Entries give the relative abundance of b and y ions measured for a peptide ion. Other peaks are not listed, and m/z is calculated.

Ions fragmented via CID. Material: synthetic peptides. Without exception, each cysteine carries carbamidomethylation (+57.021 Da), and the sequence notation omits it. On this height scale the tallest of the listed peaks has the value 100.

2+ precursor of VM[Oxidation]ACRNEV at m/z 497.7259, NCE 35
{895.376, 3} [y_7+]
{877.365, 6} [b_7+]
{748.341, 74} [y_6+]
{677.304, 10} [y_5+]
{634.280, 4} [b_5+]
{517.273, 7} [y_4+]
{478.179, 3} [b_4+]
{448.192, 42} [y_7++]
{439.186, 100} [b_7++]
{374.674, 5} [y_6++]
{361.172, 4} [y_3+]
{318.148, 6} [b_3+]
{247.111, 22} [b_2+]

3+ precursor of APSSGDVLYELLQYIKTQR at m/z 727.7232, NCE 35
{1132.552, 1} [b_11+]
{1055.563, 5} [y_18++]
{1049.610, 2} [y_8+]
{1019.468, 2} [b_10+]
{1007.036, 100} [y_17++]
{1004.025, 2} [b_18++]
{963.520, 34} [y_16++]
{939.996, 2} [b_17++]
{936.526, 6} [y_7+]
{920.004, 33} [y_15++]
{891.493, 16} [y_14++]
{890.425, 2} [b_9+]
{889.472, 1} [b_16++]
{833.980, 17} [y_13++]
{808.468, 4} [y_6+]
{784.446, 23} [y_12++]
{646.372, 6} [y_10++]
{645.404, 5} [y_5+]
{614.278, 8} [b_7+]
{581.851, 3} [y_9++]
{532.320, 4} [y_4+]
{525.309, 2} [y_8++]
{515.210, 4} [b_6+]
{468.767, 2} [y_7++]
{404.225, 4} [y_3+]
{343.161, 1} [b_4+]

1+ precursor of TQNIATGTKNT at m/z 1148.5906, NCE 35
{1047.543, 12} [y_10+]
{1029.532, 100} [b_10+]
{919.484, 34} [y_9+]
{915.489, 17} [b_9+]
{805.441, 15} [y_8+]
{787.394, 23} [b_8+]
{692.357, 55} [y_7+]
{686.347, 12} [b_7+]
{629.325, 10} [b_6+]
{621.320, 51} [y_6+]
{528.278, 4} [b_5+]
{520.273, 22} [y_5+]
{463.251, 8} [y_4+]
{457.241, 12} [b_4+]
{362.203, 11} [y_3+]
{344.156, 3} [b_3+]

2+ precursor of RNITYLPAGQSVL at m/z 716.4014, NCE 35
{1201.632, 4} [b_11+]
{1114.600, 9} [b_10+]
{1048.567, 3} [y_10+]
{986.542, 2} [b_9+]
{947.520, 4} [y_9+]
{929.520, 16} [b_8+]
{858.483, 1} [b_7+]
{784.456, 25} [y_8+]
{761.430, 100} [b_6+]
{671.372, 83} [y_7+]
{650.854, 28} [b_12++]
{648.346, 25} [b_5+]
{601.320, 12} [b_11++]
{557.804, 8} [b_10++]
{503.282, 4} [y_5+]
{493.775, 1} [b_9++]
{485.283, 5} [b_4+]
{384.235, 3} [b_3+]
{318.202, 1} [y_3+]

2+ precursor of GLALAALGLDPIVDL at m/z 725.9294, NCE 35
{1319.757, 12} [b_14+]
{1209.709, 6} [y_12+]
{1204.730, 79} [b_13+]
{1105.662, 36} [b_12+]
{1096.625, 12} [y_11+]
{1025.588, 27} [y_10+]
{954.551, 30} [y_9+]
{895.525, 55} [b_10+]
{841.467, 100} [y_8+]
{784.445, 6} [y_7+]
{780.498, 64} [b_9+]
{671.361, 55} [y_6+]
{667.414, 12} [b_8+]
{610.392, 97} [b_7+]
{556.334, 45} [y_5+]
{497.308, 33} [b_6+]
{426.271, 18} [b_5+]
{355.234, 9} [b_4+]
{346.197, 9} [y_3+]
{247.129, 18} [y_2+]
{242.150, 6} [b_3+]

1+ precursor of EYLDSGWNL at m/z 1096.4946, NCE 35
{967.452, 2} [y_8+]
{965.400, 74} [b_8+]
{851.357, 100} [b_7+]
{804.389, 28} [y_7+]
{691.305, 22} [y_6+]
{665.278, 15} [b_6+]
{608.256, 5} [b_5+]
{576.278, 13} [y_5+]
{521.224, 3} [b_4+]
{489.246, 3} [y_4+]
{432.224, 4} [y_3+]
{406.197, 2} [b_3+]

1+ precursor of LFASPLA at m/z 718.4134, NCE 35
{629.366, 65} [b_6+]
{605.329, 4} [y_6+]
{516.282, 11} [b_5+]
{458.261, 12} [y_5+]
{419.229, 18} [b_4+]
{387.224, 29} [y_4+]
{332.197, 2} [b_3+]
{300.192, 100} [y_3+]
{261.160, 5} [b_2+]

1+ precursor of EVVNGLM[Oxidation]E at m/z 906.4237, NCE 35
{777.381, 3} [y_7+]
{759.371, 40} [b_7+]
{678.313, 99} [y_6+]
{612.335, 32} [b_6+]
{579.244, 100} [y_5+]
{499.251, 3} [b_5+]
{465.201, 16} [y_4+]
{442.230, 5} [b_4+]
{408.180, 8} [y_3+]
{295.096, 30} [y_2+]

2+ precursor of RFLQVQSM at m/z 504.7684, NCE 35
{859.478, 32} [b_7+]
{772.446, 100} [b_6+]
{705.360, 3} [y_6+]
{644.388, 45} [b_5+]
{592.276, 8} [y_5+]
{545.319, 29} [b_4+]
{464.217, 27} [y_4+]
{430.243, 64} [b_7++]
{417.261, 13} [b_3+]
{386.727, 7} [b_6++]
{365.149, 25} [y_3+]
{322.698, 5} [b_5++]
{304.177, 3} [b_2+]
{273.163, 1} [b_4++]
{237.090, 64} [y_2+]
{150.058, 12} [y_1+]

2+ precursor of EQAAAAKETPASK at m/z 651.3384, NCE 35
{1155.564, 12} [b_12+]
{1068.532, 12} [b_11+]
{1044.568, 62} [y_11+]
{973.531, 75} [y_10+]
{902.494, 100} [y_9+]
{900.442, 75} [b_9+]
{831.457, 100} [y_8+]
{799.394, 38} [b_8+]
{760.420, 50} [y_7+]
{586.817, 50} [y_12++]
{578.286, 25} [b_12++]
{522.788, 62} [y_11++]
{503.282, 62} [y_5+]
{487.269, 12} [y_10++]
{471.220, 50} [b_5+]
{451.751, 12} [y_9++]
{402.235, 88} [y_4+]
{329.146, 25} [b_3+]
{305.182, 38} [y_3+]

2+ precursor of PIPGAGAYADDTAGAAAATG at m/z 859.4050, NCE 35
{1470.686, 50} [b_17+]
{1399.649, 100} [b_16+]
{1328.612, 90} [b_15+]
{1257.575, 20} [b_14+]
{1200.553, 70} [b_13+]
{1154.496, 20} [y_13+]
{1129.516, 30} [b_12+]
{1028.468, 20} [b_11+]
{991.433, 40} [y_12+]
{920.396, 30} [y_11+]
{913.441, 40} [b_10+]
{805.369, 20} [y_10+]
{798.414, 70} [b_9+]
{727.377, 70} [b_8+]
{690.342, 10} [y_9+]
{589.294, 10} [y_8+]
{564.314, 40} [b_7+]
{518.257, 20} [y_7+]
{436.255, 10} [b_5+]
{390.198, 20} [y_5+]

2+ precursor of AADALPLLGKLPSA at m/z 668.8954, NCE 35
{1063.651, 62} [b_11+]
{1008.645, 4} [y_10+]
{950.567, 7} [b_10+]
{895.561, 100} [y_9+]
{822.472, 7} [b_9+]
{798.508, 4} [y_8+]
{765.451, 29} [b_8+]
{685.424, 5} [y_7+]
{652.366, 7} [b_7+]
{633.377, 4} [y_13++]
{624.372, 13} [b_13++]
{597.858, 3} [y_12++]
{580.856, 6} [b_12++]
{572.340, 35} [y_6+]
{540.345, 2} [y_11++]
{539.282, 3} [b_6+]
{532.329, 2} [b_11++]
{515.319, 7} [y_5+]
{504.826, 1} [y_10++]
{448.284, 4} [y_9++]
{442.230, 31} [b_5+]
{387.224, 5} [y_4+]
{343.216, 1} [y_7++]
{329.146, 5} [b_4+]
{274.140, 25} [y_3+]
{258.108, 4} [b_3+]